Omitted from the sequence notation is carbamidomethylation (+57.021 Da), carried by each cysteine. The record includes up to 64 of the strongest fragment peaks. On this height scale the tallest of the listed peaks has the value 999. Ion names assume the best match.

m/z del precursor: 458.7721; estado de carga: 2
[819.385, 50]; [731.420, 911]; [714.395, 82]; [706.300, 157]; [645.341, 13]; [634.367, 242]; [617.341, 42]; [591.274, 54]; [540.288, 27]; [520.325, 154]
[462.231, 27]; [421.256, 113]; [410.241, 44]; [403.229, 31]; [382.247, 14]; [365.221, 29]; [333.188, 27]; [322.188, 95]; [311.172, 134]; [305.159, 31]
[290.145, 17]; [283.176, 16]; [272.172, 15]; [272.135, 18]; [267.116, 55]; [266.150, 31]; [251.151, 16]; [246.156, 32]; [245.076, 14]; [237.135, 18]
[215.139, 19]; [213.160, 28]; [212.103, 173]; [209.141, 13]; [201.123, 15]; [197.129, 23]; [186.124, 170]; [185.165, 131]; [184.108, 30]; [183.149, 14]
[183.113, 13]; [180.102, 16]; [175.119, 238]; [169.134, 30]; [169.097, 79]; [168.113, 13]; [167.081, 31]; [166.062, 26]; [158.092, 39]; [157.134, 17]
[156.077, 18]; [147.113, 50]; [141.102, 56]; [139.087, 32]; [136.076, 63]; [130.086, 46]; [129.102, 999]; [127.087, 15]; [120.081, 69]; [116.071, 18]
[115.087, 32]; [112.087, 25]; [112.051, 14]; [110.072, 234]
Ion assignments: 175.119 [y1 +R]; 322.188 [y2 +F]; 421.256 [y3 +V]; 520.325 [y4 +V]; 634.367 [y5 +N]; 731.420 [y6 +P]; 186.124 [b2 +GK]; 283.176 [b3 +P]; 158.092 [y1-NH3]; 305.159 [y2-NH3]; 617.341 [y5-NH3]; 714.395 [y6-NH3]; 168.113 [b2-H2O]; 169.097 [b2-NH3]; 266.150 [b3-NH3]; 184.108 [internal PN-CO]; 212.103 [internal PN]; 311.172 [internal PNV]; 410.241 [internal PNVV]; 112.087 [imm(R-NH3)]; 120.081 [imm(F)]
Rank 1: GKPNVVFR, high, 99%
Mods: none; Formula: C42H69N13O10; Matched intensity: 52%; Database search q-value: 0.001; Order not fixed by the main ion series: G1-K2

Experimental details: The study covers Spodoptera frugiperda and Trichoplusia ni. Sample details: strain: Sf21; material: cells; extract: tryptic peptides, high pH reversed-phase prefractionated; method: MaxQuant Andromeda peak list, HCD FTMS. Digest: trypsin. Multiply charged fragments may be listed at their singly charged m/z, since the data were charge-deconvoluted.